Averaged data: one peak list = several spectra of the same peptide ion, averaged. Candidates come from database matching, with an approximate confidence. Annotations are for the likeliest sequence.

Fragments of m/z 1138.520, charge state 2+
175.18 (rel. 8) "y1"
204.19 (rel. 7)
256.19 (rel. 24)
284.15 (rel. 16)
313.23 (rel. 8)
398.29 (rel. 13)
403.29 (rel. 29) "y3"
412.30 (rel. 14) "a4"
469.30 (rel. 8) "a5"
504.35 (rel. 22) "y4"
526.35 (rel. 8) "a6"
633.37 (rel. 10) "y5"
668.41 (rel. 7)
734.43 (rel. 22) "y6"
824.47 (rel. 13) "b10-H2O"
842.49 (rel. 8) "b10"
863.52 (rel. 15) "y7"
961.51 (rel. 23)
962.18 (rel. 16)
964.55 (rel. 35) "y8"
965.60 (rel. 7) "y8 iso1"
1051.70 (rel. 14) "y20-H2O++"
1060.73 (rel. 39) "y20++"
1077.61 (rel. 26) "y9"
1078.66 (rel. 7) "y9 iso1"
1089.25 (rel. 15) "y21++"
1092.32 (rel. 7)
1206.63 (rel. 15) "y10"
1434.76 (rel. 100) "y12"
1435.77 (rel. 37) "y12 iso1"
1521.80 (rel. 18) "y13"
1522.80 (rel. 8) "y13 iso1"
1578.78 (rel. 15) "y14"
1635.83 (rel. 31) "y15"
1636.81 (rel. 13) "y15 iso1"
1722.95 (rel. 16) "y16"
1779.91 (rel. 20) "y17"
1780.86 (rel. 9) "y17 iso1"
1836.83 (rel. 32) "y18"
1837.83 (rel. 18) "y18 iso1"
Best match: VGPWGGSGGSPMELTETETPMR
Estimated confidence: 0.99
Other possibilities: none
Mods: none
Chemical formula: C96H150N26O34S2
Explained intensity: 84%
Bond coverage: 18 of 21
Residues the ladder does not order: P3-W4, P11-M12, P20-M21

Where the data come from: Material from Zea mays was analysed. Method used for fragmentation: HCD. Fragments were measured at unit resolution, so match them within 0.5 m/z.